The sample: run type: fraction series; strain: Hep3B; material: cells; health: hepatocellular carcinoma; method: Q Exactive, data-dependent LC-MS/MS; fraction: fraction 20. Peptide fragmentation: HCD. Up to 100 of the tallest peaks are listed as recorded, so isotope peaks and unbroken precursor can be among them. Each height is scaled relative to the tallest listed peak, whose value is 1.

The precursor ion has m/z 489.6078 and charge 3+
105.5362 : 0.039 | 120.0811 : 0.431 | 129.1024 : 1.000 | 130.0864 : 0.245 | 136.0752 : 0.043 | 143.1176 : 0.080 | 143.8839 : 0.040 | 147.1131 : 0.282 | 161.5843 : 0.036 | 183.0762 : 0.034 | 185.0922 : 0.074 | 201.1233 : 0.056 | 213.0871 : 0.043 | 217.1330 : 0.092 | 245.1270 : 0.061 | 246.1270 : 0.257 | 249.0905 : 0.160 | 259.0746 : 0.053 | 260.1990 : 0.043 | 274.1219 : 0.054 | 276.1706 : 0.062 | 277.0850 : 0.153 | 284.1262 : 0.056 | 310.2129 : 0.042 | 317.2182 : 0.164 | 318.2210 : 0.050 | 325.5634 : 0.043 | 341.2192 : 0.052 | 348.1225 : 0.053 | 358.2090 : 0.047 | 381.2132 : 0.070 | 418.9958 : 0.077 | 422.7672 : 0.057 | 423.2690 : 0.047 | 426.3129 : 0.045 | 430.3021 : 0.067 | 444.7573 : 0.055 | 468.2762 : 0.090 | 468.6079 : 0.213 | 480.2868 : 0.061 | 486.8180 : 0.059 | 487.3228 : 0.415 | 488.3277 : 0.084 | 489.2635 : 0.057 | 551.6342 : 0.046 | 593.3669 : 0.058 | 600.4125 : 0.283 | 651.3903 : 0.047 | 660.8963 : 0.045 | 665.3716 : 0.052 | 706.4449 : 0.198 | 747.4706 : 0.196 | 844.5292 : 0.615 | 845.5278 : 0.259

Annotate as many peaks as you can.
y1 +K 147.1131
y2 +L 260.1990
y3 +G 317.2182
y4 +I 430.3021
y5 +G 487.3228
y6 +L 600.4125
y7 +F 747.4706
y8 +P 844.5292
y8++ 422.7672
y9++ +K 486.8180
b2 +M[+15.9949]E 277.0850
b3 +A 348.1225
y1-H2O 129.1024
y1-NH3 130.0864
y12-H2O++ 651.3903
b2-CH4SO 213.0871
b2-H2O 259.0746
b3-CH4SO 284.1262
a2 249.0905
prec-CH4SO+++ 468.2762
internal PF-CO 217.1330
internal PF 245.1270
internal FK 276.1706
internal LGIG 341.2192
imm. F 120.0811
y3 M+1 318.2210
y8++ M+1 423.2690
y5 M+1 488.3277
y8 M+1 845.5278

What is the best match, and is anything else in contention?
M[+15.9949]EAFKPFLGIGLK 0.99

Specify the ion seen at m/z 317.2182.
Assignment for m/z 317.2182: y3, i.e. the last 3 residues (GLK), charge 1+.

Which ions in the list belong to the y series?
y1, y2, y3, y4, y5, y6, y7, y8 and y9.

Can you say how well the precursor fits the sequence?
The mass error is +0.9 ppm, as the calculated m/z is 489.6074.

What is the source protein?
Importin subunit beta-1 (KPNB1, Q14974), residues 647 to 659.